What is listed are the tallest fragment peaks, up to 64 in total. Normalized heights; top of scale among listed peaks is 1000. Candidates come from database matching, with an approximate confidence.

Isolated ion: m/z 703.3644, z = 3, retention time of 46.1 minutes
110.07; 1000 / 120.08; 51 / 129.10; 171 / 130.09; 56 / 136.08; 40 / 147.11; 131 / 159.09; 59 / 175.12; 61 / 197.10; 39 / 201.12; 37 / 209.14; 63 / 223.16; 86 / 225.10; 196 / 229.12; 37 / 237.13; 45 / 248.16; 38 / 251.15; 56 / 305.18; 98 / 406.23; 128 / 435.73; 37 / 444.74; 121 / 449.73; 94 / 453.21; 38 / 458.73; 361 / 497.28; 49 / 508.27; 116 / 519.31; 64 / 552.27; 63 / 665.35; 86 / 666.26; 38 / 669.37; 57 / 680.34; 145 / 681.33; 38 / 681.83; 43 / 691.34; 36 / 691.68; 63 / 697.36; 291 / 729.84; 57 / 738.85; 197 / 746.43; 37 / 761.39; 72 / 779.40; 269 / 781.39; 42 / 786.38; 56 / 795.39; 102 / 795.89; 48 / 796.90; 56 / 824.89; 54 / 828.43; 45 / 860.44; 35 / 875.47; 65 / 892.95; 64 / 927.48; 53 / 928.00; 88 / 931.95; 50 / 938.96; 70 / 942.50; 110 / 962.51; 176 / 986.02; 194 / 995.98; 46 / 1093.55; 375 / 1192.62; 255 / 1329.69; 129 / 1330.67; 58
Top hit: HSVEVQVHVMSENILTGTK (99%)
Chemical formula: C90H150N26O30S
Calculated monoisotopic mass: 2107.0732 Da
Matched intensity: 79%
Cleavages seen: 17 of 18
From protein: Cytosolic acyl coenzyme A thioester hydrolase (Acot7, Q91V12)
Residues: 135-153
Protein's organism: Mus musculus
Neutral mass: 2107.071 Da
Fragment matches: 110.07 = immonium H, 129.10 = y1-H2O, 130.09 = y1-NH3, 147.11 = y1, 197.10 = a2, 201.12 = int VE-CO, 209.14 = int VH-CO, 225.10 = b2, 229.12 = int VE, 237.13 = int VH, 248.16 = y2, 305.18 = y3, 406.23 = y4, 449.73 = b8-H2O²⁺, 453.21 = b4, 458.73 = b8²⁺, 508.27 = b9²⁺, 519.31 = y5, 552.27 = b5, 665.35 = y12²⁺, 680.34 = b6, 681.83 = b12²⁺, 697.36 = precursor-H2O³⁺, 729.84 = b13-H2O²⁺, 738.85 = b13²⁺, 746.43 = y7, 761.39 = b7-H2O, 779.40 = b7, 786.38 = b14-H2O²⁺, 795.39 = b14²⁺, 828.43 = y15²⁺, 892.95 = y16²⁺, 942.50 = y17²⁺, 962.51 = y9, 986.02 = y18²⁺, 1093.55 = y10, 1192.62 = y11, 1329.69 = y12

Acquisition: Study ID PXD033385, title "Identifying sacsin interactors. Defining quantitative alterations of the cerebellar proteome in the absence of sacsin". Species listed for the study: Homo sapiens and Mus musculus. Mouse cerebellum lysed in 8 M urea, in-solution trypsin digestion, label-free nLC-ESI-MS/MS on Orbitrap Exploris 480; sacsin immunoprecipitation eluates from differentiated SH-SY5Y cells analysed on Q Exactive HF. Recorded for this sample: strain: C57BL/6; material: cerebellum; genotype: wild type; extract: whole tissue lysate (8 M urea); method: Orbitrap Exploris 480. Cleaved with trypsin. Tandem mass spectra were obtained by HCD.